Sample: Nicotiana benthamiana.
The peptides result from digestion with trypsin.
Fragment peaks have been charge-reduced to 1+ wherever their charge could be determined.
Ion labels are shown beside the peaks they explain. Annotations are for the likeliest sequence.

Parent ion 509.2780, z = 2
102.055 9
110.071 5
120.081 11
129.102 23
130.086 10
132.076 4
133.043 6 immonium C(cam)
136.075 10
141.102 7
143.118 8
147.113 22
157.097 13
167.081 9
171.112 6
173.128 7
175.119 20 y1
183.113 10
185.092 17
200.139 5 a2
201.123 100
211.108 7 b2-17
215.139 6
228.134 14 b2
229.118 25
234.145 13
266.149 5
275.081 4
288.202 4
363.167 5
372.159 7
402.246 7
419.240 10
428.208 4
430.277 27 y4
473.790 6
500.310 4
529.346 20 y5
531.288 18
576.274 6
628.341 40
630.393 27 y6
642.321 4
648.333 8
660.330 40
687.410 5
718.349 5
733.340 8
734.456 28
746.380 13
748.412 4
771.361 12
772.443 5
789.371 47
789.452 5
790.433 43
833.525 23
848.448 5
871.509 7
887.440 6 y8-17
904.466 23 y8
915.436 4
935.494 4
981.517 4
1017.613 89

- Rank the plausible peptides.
  INC(cam)TVGVVR (confident)